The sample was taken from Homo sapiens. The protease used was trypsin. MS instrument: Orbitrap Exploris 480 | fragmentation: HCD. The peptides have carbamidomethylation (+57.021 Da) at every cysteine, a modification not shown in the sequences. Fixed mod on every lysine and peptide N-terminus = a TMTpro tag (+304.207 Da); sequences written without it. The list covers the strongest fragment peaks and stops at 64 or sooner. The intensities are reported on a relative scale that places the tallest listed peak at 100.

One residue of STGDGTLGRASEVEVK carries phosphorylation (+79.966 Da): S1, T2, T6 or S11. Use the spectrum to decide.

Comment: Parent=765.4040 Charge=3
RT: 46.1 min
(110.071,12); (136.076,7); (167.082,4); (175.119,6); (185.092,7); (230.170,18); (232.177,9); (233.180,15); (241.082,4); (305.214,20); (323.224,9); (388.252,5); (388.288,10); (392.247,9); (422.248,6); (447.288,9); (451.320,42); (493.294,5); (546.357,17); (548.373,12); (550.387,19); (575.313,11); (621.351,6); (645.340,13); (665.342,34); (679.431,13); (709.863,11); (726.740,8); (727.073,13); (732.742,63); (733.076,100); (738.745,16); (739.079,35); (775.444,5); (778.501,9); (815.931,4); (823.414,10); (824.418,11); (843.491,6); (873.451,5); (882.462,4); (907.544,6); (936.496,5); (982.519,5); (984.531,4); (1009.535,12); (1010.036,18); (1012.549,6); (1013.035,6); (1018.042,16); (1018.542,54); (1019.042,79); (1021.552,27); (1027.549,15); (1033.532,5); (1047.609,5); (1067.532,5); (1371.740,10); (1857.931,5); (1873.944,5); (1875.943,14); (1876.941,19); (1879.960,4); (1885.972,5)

site: S11 | peptide: STGDGTLGRAS[Phospho]EVEVK. Ion(s) b9²⁺ at 575.313, b6 at 823.414 and b7 at 936.496: match for S11, no match for T6. The modification must be on S11, not on T2, to fit b9²⁺ at 575.313, b4 at 665.342 and b6 at 823.414. The assignment to S11 agrees with b9²⁺ at 575.313, b4 at 665.342 and b6 at 823.414, while the assignment to S1 does not.

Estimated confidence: 99%
Ion assignments:
| m/z | ion |
|---|---|
| 305.214 | cleaved tag |
| 392.247 | b1 |
| 451.320 | y1 |
| 493.294 | b2 |
| 550.387 | y2 |
| 575.313 | b9²⁺ |
| 645.340 | b11-H3PO4²⁺ |
| 665.342 | b4 |
| 679.431 | y3 |
| 709.863 | b12-H3PO4²⁺ |
| 732.742 | prec-H3PO4³⁺ |
| 733.076 | prec-H3PO4³⁺ isotope |
| 778.501 | y4 |
| 823.414 | b6 |
| 873.451 | b15-H3PO4²⁺ |
| 907.544 | y5 |
| 936.496 | b7 |
| 1047.609 | y7-H3PO4 |